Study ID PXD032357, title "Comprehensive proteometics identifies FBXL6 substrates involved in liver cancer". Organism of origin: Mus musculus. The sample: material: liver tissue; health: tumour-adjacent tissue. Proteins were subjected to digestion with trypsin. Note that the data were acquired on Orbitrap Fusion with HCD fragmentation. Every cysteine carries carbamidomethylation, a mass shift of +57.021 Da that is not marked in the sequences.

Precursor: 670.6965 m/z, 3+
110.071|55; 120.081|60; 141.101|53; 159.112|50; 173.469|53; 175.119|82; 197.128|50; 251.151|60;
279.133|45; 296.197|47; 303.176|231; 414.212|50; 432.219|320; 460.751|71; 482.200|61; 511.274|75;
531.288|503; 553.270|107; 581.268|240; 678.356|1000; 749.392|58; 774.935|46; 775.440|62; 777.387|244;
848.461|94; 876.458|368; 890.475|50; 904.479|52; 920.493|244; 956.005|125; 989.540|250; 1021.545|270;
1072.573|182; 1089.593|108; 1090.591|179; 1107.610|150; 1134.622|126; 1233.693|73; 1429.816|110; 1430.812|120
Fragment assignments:
175.119 y1
303.176 y3
432.219 y4
531.288 y5
678.356 y6
920.493 y7
460.751 y7++
1021.545 y8
511.274 y8++
1134.622 y9
1233.693 y10
1429.816 y12
848.461 y14++
956.005 y16++
581.268 b5
777.387 b7
876.458 b8
989.540 b9
1090.591 b10
414.212 y4-H2O
774.935 y13-H2O++
1072.573 b10-H2O
159.112 a2
553.270 a5
749.392 a7
197.128 internal PV
296.197 internal PVV
482.200 internal SQEH
110.071 H immonium
120.081 F immonium
775.440 y13-H2O++ 13C
1430.812 y12 13C
Call: VSQEHPVVLTK[+114.0429]FVEGAR [near certain]
PTMs: a diglycine remnant of ubiquitin on K11; Precursor error: -0.9 ppm; Bonds covered: 12 of 16; Source protein: Carbamoyl-phosphate synthase [ammonia], mitochondrial (Cps1, Q8C196); Location: 1158-1174